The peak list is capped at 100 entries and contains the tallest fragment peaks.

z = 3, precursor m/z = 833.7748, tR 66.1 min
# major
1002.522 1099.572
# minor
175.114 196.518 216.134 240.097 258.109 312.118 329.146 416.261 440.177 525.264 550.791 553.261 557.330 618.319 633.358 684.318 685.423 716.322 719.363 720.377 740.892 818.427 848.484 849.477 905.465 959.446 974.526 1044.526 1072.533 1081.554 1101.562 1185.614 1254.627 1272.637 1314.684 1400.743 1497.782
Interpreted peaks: y4 (416.261); y6 +SD (618.319); y7 +T (719.363); y8 +V (818.427); y9 +S (905.465); y10 +P (1002.522); y11 +P (1099.572); y13 +SK (1314.684); b3 +[Gln->pyro-Glu]-QAE (312.118); b4 +Q (440.177); b5 +I (553.261); b6 +Y (716.322); b8 +KD (959.446); b9 +I (1072.533); b10 +I (1185.614); b11 +S (1272.637); b12 +K (1400.743); b13 +P (1497.782); y11-H2O (1081.554); b11-H2O (1254.627); b13-NH3++ (740.892); a5 (525.264); int SK (216.134); int EQ-H2O (240.097); int EQ (258.109); int AEQ (329.146)
Leading candidate: [Gln->pyro-Glu]-QAEQIYKDIISKPPSVTSDAAVR
How sure: high, 99%
PTMs: cyclisation to pyroglutamate on the N-terminus; Error: +0.4 ppm; Share of listed intensity explained: 90%; Organism: Sordaria macrospora; Residues whose order the peaks leave open: Q1-E3, K7-D8, S18-D19, A20-R23

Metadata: The sample derives from Sordaria macrospora. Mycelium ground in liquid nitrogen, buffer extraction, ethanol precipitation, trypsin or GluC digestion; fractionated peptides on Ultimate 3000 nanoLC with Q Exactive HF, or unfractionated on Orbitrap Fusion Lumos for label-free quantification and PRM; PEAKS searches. Recorded for this sample: strain: R19027 (wild type); genotype: wild type; genome: PRJNA391581; material: mycelium; time: 7 days; medium: BMM liquid medium; method: trypsin digestion, pH 8. Proteolysis was carried out with trypsin.